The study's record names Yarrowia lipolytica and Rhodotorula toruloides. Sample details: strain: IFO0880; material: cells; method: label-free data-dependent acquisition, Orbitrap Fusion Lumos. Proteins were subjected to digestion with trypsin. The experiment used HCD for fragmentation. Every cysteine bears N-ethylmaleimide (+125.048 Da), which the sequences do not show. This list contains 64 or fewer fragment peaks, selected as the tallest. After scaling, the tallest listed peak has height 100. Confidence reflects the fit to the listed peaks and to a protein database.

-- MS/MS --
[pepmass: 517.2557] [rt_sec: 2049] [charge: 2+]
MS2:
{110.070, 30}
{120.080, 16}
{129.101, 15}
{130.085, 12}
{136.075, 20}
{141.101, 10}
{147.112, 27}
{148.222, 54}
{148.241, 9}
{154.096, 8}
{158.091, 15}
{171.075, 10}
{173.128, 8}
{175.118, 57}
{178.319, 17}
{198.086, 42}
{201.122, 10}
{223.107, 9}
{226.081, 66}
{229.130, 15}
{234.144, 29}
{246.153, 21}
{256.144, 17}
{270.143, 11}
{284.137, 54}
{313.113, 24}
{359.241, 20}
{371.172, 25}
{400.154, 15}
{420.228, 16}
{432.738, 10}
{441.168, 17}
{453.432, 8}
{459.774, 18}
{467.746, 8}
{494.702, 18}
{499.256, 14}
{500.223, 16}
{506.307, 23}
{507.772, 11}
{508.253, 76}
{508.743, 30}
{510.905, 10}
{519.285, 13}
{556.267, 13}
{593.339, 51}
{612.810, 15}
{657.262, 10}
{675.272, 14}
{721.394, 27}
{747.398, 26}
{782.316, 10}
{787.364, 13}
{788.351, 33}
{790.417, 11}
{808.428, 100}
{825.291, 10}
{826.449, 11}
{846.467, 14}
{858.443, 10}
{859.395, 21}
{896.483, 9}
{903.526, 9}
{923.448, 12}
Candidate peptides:
#1 QD[-18.0106]SQSFLAR (75%)
Peak identities:
* 175.118 = y1 +R
* 246.153 = y2 +A
* 359.241 = y3 +L
* 506.307 = y4 +F
* 593.339 = y5 +S
* 721.394 = y6 +Q
* 808.428 = y7 +S
* 226.081 = b2 +QD[-18.0106]
* 313.113 = b3 +S
* 441.168 = b4 +Q
* 675.272 = b6 +SF
* 788.351 = b7 +L
* 859.395 = b8 +A
* 158.091 = y1-NH3
* 229.130 = y2-NH3
* 790.417 = y7-H2O
* 657.262 = b6-H2O
* 198.086 = a2
* 508.253 = precursor-H2O^2
* 508.743 = precursor-NH3^2
* 120.080 = immonium F